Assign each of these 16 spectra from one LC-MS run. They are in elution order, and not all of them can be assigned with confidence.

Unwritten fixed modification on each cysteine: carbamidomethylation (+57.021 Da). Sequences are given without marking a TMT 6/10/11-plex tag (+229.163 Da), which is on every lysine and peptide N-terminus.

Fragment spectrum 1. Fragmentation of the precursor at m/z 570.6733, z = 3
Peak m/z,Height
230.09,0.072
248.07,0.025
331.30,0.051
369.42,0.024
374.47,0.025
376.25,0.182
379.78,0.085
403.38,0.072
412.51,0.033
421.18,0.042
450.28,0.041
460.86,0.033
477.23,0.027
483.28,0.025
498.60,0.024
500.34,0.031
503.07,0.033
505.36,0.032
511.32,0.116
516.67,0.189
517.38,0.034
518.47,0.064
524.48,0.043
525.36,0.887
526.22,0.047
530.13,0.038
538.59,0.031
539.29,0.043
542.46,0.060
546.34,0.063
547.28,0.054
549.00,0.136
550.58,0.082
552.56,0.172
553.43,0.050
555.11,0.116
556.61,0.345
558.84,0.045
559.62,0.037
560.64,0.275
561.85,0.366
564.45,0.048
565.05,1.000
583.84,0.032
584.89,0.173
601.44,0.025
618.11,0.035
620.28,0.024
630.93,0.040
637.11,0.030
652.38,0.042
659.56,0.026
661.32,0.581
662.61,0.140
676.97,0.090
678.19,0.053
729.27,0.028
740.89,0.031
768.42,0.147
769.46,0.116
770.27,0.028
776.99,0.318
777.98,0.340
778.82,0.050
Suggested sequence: RRPPSPEPSTK
Estimated probability: 99%
Also possible: none
Peak identities: 376.25 [y1], 477.23 [y2], 525.36 [b7 2+], 542.46 [b2], 564.45 [y3], 584.89 [y9 2+], 661.32 [y4]

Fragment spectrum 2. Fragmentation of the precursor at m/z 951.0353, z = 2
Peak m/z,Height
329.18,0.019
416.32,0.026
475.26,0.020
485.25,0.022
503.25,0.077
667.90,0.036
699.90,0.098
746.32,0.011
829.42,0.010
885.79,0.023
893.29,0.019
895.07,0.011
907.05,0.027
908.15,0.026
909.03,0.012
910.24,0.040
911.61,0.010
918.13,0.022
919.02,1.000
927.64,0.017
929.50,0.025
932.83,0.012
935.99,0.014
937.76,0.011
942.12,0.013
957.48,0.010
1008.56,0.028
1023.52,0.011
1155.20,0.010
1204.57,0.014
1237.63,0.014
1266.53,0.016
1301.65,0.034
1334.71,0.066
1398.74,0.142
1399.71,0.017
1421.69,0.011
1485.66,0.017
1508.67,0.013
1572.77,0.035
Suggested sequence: VSSPPPTIM(ox)QQNK
Estimated probability: 99%
Also possible: none
Peak identities: 329.18 [b1], 416.32 [b2], 475.26 [a3], 485.25 [b3-H2O], 503.25 [b3], 699.90 [y10 2+], 1008.56 [b8], 1301.65 [y9], 1398.74 [y10], 1399.71 [y10 M+1], 1572.77 [y12]

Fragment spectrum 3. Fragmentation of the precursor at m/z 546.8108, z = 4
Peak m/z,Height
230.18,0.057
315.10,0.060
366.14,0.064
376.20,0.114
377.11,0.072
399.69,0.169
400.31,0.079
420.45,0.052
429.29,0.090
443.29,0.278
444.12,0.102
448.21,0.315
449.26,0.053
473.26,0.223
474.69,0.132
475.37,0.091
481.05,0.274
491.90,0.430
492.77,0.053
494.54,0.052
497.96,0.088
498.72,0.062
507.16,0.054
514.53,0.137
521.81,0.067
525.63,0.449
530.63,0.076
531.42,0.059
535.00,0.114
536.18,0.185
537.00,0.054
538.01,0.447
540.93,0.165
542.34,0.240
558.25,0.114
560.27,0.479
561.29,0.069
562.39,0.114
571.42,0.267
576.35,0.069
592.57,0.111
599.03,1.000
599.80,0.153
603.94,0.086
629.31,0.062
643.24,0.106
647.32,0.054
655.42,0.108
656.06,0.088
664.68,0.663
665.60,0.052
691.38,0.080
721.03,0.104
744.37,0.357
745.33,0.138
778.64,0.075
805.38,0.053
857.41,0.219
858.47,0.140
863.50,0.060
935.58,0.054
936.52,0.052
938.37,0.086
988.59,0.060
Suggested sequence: TLNADLMTLSHREPK
Estimated probability: 99%
Also possible: none
Peak identities: 376.20 [y1], 399.69 [y8 3+], 429.29 [b6 2+], 443.29 [y9 3+], 448.21 [y5 2+], 473.26 [y2], 481.05 [y10 3+], 491.90 [y6 2+], 536.18 [b8-H2O 2+], 542.34 [precursor-H2O 4+], 558.25 [b3], 571.42 [b13 3+], 599.03 [y8 2+], 603.94 [b14 3+], 629.31 [b4], 655.42 [y9-H2O 2+], 664.68 [y9 2+], 721.03 [y10 2+], 744.37 [b5], 745.33 [b5 M+1], 857.41 [b6], 858.47 [b6 M+1], 988.59 [b7]

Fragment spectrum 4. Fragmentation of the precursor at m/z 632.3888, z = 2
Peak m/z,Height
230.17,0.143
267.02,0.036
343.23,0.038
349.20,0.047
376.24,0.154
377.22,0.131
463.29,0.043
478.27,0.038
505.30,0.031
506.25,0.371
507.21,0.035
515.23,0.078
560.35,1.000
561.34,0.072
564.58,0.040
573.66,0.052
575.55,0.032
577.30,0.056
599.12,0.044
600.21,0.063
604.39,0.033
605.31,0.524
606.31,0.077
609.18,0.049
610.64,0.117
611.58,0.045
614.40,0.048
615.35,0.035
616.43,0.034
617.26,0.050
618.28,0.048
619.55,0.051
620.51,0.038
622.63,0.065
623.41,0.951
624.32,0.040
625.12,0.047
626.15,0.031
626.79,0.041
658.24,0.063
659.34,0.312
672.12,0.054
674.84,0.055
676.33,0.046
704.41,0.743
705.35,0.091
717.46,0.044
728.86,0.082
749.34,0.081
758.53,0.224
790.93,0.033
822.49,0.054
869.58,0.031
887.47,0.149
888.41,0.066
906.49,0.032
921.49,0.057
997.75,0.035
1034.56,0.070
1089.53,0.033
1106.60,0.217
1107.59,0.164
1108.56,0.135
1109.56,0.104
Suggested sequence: FEVVPSK
Estimated probability: 99%
Also possible: none
Peak identities: 349.20 [a1], 376.24 [y1], 377.22 [b1], 463.29 [y2], 478.27 [a2], 506.25 [b2], 507.21 [b2 M+1], 560.35 [y3], 561.34 [y3 M+1], 577.30 [a3], 605.31 [b3], 606.31 [b3 M+1], 623.41 [precursor-H2O 2+], 659.34 [y4], 704.41 [b4], 705.35 [b4 M+1], 758.53 [y5], 869.58 [y6-H2O], 887.47 [y6]

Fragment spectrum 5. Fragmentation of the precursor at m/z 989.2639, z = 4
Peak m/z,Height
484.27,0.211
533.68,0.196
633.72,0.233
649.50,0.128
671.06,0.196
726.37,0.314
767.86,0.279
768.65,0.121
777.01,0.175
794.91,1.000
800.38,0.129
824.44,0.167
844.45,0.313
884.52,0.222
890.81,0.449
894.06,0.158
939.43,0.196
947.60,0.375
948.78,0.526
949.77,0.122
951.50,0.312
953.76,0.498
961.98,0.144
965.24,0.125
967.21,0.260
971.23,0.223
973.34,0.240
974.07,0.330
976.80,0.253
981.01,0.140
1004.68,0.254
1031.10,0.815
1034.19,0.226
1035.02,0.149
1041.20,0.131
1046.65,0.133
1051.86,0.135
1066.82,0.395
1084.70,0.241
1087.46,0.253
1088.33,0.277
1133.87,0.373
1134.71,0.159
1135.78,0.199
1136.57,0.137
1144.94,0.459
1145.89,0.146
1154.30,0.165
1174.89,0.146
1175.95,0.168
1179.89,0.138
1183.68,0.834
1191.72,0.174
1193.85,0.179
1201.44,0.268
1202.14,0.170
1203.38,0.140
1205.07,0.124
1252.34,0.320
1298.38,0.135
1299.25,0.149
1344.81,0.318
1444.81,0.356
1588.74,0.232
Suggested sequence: IEPSSSHVAEGQTLDLNCVVPGQAHAQVTWHK
Estimated probability: 99%
Also possible: none
Peak identities: 484.27 [b7 2+], 726.37 [b12 2+], 777.01 [b13 2+], 794.91 [y12 2+], 800.38 [y4], 844.45 [y13 2+], 894.06 [y14 2+], 947.60 [b16 2+], 974.07 [y15 2+], 976.80 [b26 3+], 1004.68 [b17 2+], 1031.10 [y16 2+], 1066.82 [b8], 1084.70 [b18 2+], 1087.46 [y17 2+], 1133.87 [b19 2+], 1144.94 [y18 2+], 1183.68 [b20 2+], 1193.85 [b31 3+], 1252.34 [y20 2+], 1344.81 [y22 2+], 1444.81 [y24 2+], 1588.74 [y12]

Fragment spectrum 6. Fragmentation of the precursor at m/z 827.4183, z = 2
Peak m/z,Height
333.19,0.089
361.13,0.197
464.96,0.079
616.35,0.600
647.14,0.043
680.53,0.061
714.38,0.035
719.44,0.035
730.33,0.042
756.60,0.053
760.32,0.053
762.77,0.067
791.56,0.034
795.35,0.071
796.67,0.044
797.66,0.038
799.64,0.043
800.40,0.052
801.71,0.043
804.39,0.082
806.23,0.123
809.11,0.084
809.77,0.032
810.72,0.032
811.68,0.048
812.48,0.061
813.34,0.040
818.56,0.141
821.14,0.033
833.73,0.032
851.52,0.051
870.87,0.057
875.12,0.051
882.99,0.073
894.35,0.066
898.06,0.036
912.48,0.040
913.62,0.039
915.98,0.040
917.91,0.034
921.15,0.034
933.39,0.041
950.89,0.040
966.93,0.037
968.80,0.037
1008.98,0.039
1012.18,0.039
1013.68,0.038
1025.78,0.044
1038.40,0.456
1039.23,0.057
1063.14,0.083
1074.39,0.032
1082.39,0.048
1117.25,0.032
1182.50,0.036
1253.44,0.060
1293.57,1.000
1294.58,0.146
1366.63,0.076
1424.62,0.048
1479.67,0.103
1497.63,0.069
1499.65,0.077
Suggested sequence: MPNGMYDGSALIR
Estimated probability: 99%
Also possible: none
Peak identities: 333.19 [a1], 361.13 [b1], 616.35 [y6], 714.38 [y7-NH3], 760.32 [b5], 818.56 [precursor-H2O 2+], 894.35 [y8], 1038.40 [b7], 1039.23 [b7 M+1], 1082.39 [y10], 1182.50 [b9], 1253.44 [b10], 1293.57 [y12], 1294.58 [y12 M+1], 1366.63 [b11], 1479.67 [b12]

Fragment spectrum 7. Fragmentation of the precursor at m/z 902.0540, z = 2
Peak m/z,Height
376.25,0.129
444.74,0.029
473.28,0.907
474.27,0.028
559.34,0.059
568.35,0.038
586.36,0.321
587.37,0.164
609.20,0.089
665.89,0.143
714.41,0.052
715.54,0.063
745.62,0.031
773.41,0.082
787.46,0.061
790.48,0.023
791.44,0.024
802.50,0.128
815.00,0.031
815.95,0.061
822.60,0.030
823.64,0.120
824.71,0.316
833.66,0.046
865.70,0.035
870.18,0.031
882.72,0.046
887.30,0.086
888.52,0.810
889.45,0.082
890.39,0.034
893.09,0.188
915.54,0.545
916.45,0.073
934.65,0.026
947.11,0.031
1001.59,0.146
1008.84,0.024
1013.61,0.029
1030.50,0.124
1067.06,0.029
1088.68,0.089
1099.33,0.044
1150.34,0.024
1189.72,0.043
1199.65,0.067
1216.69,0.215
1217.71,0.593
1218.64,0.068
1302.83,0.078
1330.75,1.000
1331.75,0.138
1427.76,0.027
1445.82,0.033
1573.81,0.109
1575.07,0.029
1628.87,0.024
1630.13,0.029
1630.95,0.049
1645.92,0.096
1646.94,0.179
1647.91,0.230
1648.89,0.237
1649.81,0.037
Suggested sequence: KWDLSELPK
Estimated probability: 99%
Also possible: none
Peak identities: 376.25 [y1], 473.28 [y2], 474.27 [y2 M+1], 559.34 [a1], 568.35 [y3-H2O], 586.36 [y3], 587.37 [b1], 609.20 [y8 2+ or b6 2+], 665.89 [b7 2+], 714.41 [b8 2+], 715.54 [y4], 745.62 [a2], 773.41 [b2], 802.50 [y5], 888.52 [b3], 889.45 [b3 M+1], 893.09 [precursor-H2O 2+], 915.54 [y6], 916.45 [y6 M+1], 1001.59 [b4], 1013.61 [y7-NH3], 1030.50 [y7], 1088.68 [b5], 1189.72 [a6], 1216.69 [y8], 1217.71 [b6], 1218.64 [b6 M+1], 1302.83 [a7], 1330.75 [b7], 1331.75 [b7 M+1], 1427.76 [b8]

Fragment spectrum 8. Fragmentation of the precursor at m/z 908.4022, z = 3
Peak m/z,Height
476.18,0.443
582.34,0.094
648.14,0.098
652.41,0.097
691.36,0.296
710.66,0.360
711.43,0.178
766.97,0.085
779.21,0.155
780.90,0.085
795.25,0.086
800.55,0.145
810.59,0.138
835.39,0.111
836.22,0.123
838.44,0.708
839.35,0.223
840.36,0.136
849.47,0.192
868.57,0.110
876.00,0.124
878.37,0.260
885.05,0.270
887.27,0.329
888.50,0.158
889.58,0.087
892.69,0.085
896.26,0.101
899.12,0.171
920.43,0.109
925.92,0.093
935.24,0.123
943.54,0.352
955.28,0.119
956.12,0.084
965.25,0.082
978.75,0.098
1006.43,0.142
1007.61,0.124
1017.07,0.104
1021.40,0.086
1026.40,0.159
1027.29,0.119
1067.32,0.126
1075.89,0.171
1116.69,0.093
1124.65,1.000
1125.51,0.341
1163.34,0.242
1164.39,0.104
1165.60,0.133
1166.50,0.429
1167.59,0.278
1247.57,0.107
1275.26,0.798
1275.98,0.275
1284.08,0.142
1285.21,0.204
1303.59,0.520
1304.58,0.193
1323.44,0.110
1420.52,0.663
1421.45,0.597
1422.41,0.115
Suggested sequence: GFSGIFPACHPCHACFGDWDR
Estimated probability: 99%
Also possible: none
Peak identities: 476.18 [y3], 582.34 [y9 2+], 648.14 [y5], 652.41 [b10 2+], 691.36 [b5], 710.66 [y11 2+], 779.21 [y12 2+], 780.90 [b12 2+], 795.25 [y6], 838.44 [b6], 839.35 [b6 M+1], 849.47 [b13 2+], 876.00 [b14-H2O 2+], 885.05 [b14 2+], 943.54 [y15 2+], 955.28 [y7], 956.12 [y7 M+1], 1006.43 [b8], 1017.07 [y16 2+], 1026.40 [y8], 1027.29 [y8 M+1], 1124.65 [b18 2+], 1163.34 [y9], 1164.39 [y9 M+1], 1166.50 [b9], 1167.59 [b9 M+1], 1275.26 [b20 2+], 1303.59 [b10], 1304.58 [b10 M+1], 1323.44 [y10], 1420.52 [y11], 1421.45 [y11 M+1]

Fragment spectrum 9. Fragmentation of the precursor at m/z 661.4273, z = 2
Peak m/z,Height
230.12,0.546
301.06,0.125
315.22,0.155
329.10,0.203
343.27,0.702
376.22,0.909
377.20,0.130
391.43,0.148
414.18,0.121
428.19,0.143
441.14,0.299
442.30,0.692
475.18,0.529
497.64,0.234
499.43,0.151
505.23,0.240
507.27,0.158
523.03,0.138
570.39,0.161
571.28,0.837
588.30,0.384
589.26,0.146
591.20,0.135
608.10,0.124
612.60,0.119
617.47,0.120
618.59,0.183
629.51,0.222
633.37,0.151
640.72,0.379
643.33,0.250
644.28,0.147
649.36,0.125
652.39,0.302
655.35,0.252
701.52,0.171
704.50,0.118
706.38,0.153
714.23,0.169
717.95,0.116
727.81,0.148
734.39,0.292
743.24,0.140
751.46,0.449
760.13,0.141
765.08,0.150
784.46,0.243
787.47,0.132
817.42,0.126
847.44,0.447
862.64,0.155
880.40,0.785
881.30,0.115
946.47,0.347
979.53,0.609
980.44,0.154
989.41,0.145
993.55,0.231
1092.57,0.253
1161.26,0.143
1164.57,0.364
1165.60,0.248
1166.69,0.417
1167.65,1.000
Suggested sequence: LVEYIVK
Estimated probability: 99%
Also possible: none
Peak identities: 315.22 [a1], 343.27 [b1], 376.22 [y1], 377.20 [y1 M+1], 414.18 [a2], 442.30 [b2], 475.18 [y2], 570.39 [y3-H2O], 571.28 [b3], 588.30 [y3], 589.26 [y3 M+1], 652.39 [precursor-H2O 2+], 706.38 [a4], 734.39 [b4], 751.46 [y4], 847.44 [b5], 880.40 [y5], 881.30 [y5 M+1], 946.47 [b6], 979.53 [y6], 980.44 [y6 M+1]

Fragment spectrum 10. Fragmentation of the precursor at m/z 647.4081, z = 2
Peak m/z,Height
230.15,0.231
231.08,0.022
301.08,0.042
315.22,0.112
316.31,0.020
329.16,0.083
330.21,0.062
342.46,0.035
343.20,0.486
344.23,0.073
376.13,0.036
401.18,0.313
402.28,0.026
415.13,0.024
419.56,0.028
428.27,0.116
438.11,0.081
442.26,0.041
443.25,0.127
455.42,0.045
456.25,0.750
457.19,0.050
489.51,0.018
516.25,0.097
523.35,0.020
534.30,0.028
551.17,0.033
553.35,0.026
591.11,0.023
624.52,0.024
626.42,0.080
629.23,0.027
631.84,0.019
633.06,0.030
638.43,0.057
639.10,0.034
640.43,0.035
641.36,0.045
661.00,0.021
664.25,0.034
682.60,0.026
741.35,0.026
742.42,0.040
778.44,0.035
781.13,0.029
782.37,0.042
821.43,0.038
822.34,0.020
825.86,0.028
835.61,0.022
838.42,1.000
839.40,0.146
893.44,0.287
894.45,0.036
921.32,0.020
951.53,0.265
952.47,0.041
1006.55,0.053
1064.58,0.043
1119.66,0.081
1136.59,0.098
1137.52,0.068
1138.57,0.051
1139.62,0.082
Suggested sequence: LIPPQDILR
Estimated probability: 99%
Also possible: none
Peak identities: 315.22 [a1], 343.20 [b1], 401.18 [y3], 402.28 [y3 M+1], 428.27 [a2], 456.25 [b2], 457.19 [b2 M+1], 516.25 [y4], 553.35 [b3], 638.43 [precursor-H2O 2+], 741.35 [y6], 778.44 [b5], 821.43 [y7-NH3], 822.34 [y7-NH3 M+1], 838.42 [y7], 839.40 [y7 M+1], 893.44 [b6], 894.45 [b6 M+1], 951.53 [y8], 952.47 [y8 M+1], 1006.55 [b7], 1119.66 [b8]

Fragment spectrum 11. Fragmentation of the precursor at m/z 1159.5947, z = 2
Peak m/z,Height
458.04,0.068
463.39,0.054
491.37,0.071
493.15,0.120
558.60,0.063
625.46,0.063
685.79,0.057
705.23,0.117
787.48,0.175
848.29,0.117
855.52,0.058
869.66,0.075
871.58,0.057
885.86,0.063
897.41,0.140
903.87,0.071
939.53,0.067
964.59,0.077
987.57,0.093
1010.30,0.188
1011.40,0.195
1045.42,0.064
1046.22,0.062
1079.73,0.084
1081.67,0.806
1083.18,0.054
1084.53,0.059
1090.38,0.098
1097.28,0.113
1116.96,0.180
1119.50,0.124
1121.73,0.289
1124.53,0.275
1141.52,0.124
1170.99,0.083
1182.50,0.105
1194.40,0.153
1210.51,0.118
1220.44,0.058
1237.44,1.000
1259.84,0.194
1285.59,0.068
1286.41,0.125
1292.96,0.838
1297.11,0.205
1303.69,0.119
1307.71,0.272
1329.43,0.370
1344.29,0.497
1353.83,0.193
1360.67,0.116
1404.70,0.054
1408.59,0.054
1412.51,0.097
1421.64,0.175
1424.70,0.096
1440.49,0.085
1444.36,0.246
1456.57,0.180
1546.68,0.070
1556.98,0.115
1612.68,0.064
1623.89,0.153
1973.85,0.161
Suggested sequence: DQTCYNIIPLYNSMK
Estimated probability: 90%
Also possible: none
Peak identities: 871.58 [y5], 897.41 [b5], 987.57 [y14 2+], 1011.40 [b6], 1081.67 [y7], 1124.53 [b7], 1194.40 [y8], 1220.44 [b8-NH3], 1237.44 [b8], 1307.71 [y9], 1404.70 [y10-NH3], 1421.64 [y10], 1973.85 [y14]

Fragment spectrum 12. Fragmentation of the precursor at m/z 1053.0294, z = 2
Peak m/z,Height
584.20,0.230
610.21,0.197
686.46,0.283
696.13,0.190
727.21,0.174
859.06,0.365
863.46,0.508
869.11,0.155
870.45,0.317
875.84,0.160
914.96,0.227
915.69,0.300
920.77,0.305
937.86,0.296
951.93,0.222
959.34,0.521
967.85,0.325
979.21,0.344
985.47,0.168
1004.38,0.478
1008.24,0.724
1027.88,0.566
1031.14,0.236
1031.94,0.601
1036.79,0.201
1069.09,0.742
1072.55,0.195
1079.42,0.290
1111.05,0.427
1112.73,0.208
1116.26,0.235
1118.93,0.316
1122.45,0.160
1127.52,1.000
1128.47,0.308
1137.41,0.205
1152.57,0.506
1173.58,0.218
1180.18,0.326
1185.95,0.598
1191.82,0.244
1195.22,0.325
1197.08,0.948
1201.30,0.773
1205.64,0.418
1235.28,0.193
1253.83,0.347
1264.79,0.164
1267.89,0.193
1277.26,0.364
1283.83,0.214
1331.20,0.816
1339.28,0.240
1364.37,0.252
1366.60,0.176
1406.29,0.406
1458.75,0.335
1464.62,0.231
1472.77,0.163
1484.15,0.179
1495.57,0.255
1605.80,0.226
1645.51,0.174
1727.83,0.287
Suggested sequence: MQSACLLSDMESFK
Estimated probability: 90%
Also possible: none
Peak identities: 610.21 [y3], 870.45 [y5], 985.47 [y6], 1072.55 [y7], 1366.60 [b10], 1458.75 [y10], 1495.57 [b11], 1727.83 [y13-NH3]

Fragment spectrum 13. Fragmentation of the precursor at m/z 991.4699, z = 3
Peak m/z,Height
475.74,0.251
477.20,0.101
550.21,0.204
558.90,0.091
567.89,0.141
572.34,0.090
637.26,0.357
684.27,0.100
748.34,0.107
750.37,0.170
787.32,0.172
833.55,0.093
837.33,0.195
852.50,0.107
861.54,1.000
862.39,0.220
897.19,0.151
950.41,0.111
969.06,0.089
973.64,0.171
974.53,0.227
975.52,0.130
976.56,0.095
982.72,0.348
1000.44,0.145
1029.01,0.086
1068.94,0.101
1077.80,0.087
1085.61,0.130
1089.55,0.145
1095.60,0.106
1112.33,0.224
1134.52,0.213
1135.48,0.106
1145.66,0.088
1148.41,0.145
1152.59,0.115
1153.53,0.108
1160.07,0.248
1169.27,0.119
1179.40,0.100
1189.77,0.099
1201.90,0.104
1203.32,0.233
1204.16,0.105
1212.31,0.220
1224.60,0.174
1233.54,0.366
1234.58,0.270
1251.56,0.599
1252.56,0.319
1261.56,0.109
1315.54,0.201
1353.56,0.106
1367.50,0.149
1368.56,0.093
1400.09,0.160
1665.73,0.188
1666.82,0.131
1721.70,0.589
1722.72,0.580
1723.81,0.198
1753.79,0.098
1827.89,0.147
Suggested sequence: NPMTNYTTVPQEFMDHSISPFMR
Estimated probability: 99%
Also possible: none
Peak identities: 550.21 [y4], 572.34 [b3], 637.26 [y5], 684.27 [y11 2+], 750.37 [y6], 787.32 [b5], 837.33 [y7], 852.50 [y14-H2O 2+], 861.54 [y14 2+], 950.41 [b6], 974.53 [y8], 975.52 [y8 M+1], 1000.44 [b15 2+], 1068.94 [b16 2+], 1089.55 [y9], 1112.33 [b17 2+], 1134.52 [b8-H2O], 1152.59 [b8], 1212.31 [b19 2+], 1233.54 [b9-H2O], 1251.56 [b9], 1252.56 [b9 M+1], 1315.54 [y22 2+], 1367.50 [y11], 1368.56 [y11 M+1], 1400.09 [b22 2+], 1721.70 [y14], 1722.72 [y14 M+1]

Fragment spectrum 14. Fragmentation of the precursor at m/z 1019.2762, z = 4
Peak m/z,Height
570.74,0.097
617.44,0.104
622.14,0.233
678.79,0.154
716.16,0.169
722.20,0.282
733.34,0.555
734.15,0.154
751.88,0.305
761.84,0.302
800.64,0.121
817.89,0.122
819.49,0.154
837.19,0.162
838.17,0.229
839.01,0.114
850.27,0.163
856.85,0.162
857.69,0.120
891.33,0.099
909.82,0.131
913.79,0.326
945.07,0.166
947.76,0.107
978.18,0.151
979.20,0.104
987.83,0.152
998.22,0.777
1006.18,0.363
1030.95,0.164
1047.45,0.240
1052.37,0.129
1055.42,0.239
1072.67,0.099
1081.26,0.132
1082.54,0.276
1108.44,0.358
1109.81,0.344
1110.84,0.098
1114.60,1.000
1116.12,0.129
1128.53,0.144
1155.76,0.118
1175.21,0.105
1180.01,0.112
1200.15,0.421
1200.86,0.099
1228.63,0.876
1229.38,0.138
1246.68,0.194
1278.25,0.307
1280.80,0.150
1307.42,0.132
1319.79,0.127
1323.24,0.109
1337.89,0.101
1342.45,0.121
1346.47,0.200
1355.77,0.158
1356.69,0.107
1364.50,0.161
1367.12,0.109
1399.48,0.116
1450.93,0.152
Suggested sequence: HELLPSVNDITAVGPAHFYATNDHYFSDPFLK
Estimated probability: 90%
Also possible: none
Peak identities: 722.20 [b4], 733.34 [y4], 734.15 [y4 M+1], 819.49 [b5], 856.85 [y12 2+], 998.22 [b25 3+], 1047.45 [y15 2+ or b26 3+], 1082.54 [y7], 1114.60 [b28 3+], 1116.12 [y16 2+], 1200.15 [y18 2+], 1228.63 [y19 2+], 1278.25 [y20 2+], 1346.47 [b23 2+], 1364.50 [y22 2+ or y9-H2O]

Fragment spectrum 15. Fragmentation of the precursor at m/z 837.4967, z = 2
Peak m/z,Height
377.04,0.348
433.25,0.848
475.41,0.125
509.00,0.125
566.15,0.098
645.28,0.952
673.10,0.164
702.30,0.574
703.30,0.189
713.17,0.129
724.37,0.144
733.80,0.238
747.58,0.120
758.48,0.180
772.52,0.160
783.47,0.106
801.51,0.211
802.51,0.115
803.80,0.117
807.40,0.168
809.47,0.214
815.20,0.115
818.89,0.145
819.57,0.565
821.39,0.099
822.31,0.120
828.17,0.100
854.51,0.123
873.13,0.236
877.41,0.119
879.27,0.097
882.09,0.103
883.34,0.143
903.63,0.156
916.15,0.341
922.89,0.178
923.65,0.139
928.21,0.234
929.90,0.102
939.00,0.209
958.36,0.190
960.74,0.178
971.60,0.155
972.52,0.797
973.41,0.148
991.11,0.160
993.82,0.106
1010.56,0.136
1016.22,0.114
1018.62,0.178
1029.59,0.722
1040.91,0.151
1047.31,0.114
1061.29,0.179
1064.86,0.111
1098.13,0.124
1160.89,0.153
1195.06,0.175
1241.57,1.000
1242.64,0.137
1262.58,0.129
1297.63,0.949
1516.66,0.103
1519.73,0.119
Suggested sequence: FPLDTLIPDGK
Estimated probability: 99%
Also possible: none
Peak identities: 377.04 [b1], 433.25 [y2], 645.28 [y4], 702.30 [b4], 703.30 [b4 M+1], 758.48 [y5], 972.52 [y7], 973.41 [y7 M+1], 1029.59 [b7], 1241.57 [b9], 1242.64 [b9 M+1], 1297.63 [y10]

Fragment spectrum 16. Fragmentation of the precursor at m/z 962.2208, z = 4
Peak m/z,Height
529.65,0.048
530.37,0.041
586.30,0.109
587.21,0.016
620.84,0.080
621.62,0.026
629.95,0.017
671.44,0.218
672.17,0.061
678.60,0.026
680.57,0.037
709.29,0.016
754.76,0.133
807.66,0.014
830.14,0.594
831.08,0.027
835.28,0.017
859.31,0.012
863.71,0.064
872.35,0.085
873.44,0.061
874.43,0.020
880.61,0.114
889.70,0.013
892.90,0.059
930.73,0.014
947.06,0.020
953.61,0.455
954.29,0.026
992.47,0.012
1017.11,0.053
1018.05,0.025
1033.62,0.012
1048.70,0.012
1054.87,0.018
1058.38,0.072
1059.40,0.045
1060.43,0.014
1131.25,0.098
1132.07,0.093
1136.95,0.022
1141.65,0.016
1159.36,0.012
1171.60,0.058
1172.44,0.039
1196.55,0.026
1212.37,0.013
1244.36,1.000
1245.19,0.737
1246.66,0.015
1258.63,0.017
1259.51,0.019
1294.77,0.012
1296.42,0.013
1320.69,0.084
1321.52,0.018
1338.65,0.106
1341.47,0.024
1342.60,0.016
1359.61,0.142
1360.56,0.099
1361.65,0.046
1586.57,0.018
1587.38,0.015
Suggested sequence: NDYSYWLSTPEPMPMSM(ox)APITGENIRPFISR
Estimated probability: 65%
Also possible: NDYSYWLSTPEPMPM(ox)SMAPITGENIRPFISR, probability 20%
Too few site-determining ions to place the modification firmly.
Peak identities for the leading candidate: 586.30 [b7 2+], 678.60 [y18 3+], 754.76 [y20 3+], 830.14 [y22 3+], 863.71 [y23 3+], 872.35 [b5], 873.44 [b5 M+1], 1017.11 [y18 2+], 1058.38 [b6], 1059.40 [b6 M+1], 1131.25 [y20 2+], 1244.36 [y22 2+], 1320.69 [b21-H2O 2+], 1338.65 [y24 2+], 1341.47 [b9-H2O], 1342.60 [b9-H2O M+1], 1359.61 [b9], 1360.56 [b9 M+1]

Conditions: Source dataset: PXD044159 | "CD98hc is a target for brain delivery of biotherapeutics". The biological material was derived from Homo sapiens. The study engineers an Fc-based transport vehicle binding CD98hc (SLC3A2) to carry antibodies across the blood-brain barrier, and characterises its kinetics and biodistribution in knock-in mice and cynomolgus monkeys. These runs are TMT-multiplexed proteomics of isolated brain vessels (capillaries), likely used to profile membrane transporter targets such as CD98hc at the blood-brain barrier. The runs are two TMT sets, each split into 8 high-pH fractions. Brain capillaries lysed in DDM buffer, sonicated, reduced/alkylated, TCA-precipitated, LysC/trypsin digested, TMT 10-plex labelled, pooled, high-pH reversed-phase fractionated into 8 fractions; LC-MS2/MS3 on Orbitrap Fusion. Proteins were proteolysed with trypsin. The spectra come from Orbitrap Fusion, and fragmentation was by CID. Low-resolution MS/MS; allow 0.5 m/z on fragment masses.